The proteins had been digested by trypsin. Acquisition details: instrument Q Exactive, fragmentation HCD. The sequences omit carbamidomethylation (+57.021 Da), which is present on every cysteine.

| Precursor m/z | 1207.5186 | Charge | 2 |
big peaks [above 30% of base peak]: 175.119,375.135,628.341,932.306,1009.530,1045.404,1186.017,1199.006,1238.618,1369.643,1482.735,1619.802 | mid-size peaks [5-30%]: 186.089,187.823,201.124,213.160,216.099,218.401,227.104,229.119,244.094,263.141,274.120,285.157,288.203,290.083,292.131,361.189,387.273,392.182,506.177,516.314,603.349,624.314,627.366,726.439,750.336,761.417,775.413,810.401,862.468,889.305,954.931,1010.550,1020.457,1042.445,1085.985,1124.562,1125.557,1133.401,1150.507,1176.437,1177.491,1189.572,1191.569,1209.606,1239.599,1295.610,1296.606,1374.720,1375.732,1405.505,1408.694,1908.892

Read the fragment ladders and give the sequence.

In neutral form, the 2+ precursor at m/z 1207.5186 has a mass of 2413.023 Da.

With water plus a proton (19.018) as the starting point, the y ladder from the C-terminus reads:
y1 175.119: +156.101 = R
y2 288.203: +113.084 = L/I
y3 387.273: +99.070 = V
y4 516.314: +129.041 = E
y5 603.349: +87.035 = S
y7 761.417: +158.068 = maybe A + S, or G + T; order not shown
y8 862.468: +101.051 = T
y9 1009.530: +147.062 = F
y10 1124.562: +115.032 = D
y11 1238.618: +114.056 = N
y12 1369.643: +131.025 = M
y13 1482.735: +113.092 = L/I
y14 1619.802: +137.067 = H
y16 1908.892: +289.090 = maybe C(+57.02) + E; order not shown
Whole peptide (MH+) minus the last y ion: 505.14 = a gap, left open

With a proton (1.007) as the starting point, the b ladder from the N-terminus reads:
b2 244.094: +243.087 = maybe D + Q, or E + N, or G + W; order not shown
b3 375.135: +131.041 = M
b4 506.177: +131.042 = M
b(n) 932.306: +426.129 = a gap, left open
b(n) 1045.404: +113.098 = L/I
b(n) 1176.437: +131.033 = M
b(n) 1405.505: +229.068 = maybe D + N; order not shown

Partial sequence: [gap 243.087]MM[gap 289.090]HLMNDFT[gap 158.068]SEVLR. I and L are not distinguished.

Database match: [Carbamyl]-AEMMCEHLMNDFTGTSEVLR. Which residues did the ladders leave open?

The gap of 243.087 is [Carbamyl]-AE, calculated 243.086.
The gap of 289.090 is C[Carbamidomethyl]E, calculated 289.073.
The gap of 158.068 is GT, calculated 158.069.
The whole peptide comes to 2413.017 Da, against 2413.023 measured.

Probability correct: 85%
Ions assigned: 175.12 y1, 201.12 internal EV-CO, 213.16 internal VL, 216.10 a2, 229.12 internal EV, 244.09 b2, 288.20 y2, 290.08 internal CE, 375.14 b3, 387.27 y3, 506.18 b4, 516.31 y4, 603.35 y5, 761.42 y7, 810.40 y14++, 862.47 y8, 932.31 b7, 954.93 y16++, 1009.53 y9, 1020.46 y17++, 1045.40 b8, 1085.99 y18++, 1124.56 y10, 1125.56 y10 iso1, 1150.51 y19++, 1176.44 b9, 1199.01 precursor-NH3++, 1238.62 y11, 1369.64 y12, 1405.51 b11, 1482.74 y13, 1619.80 y14, 1908.89 y16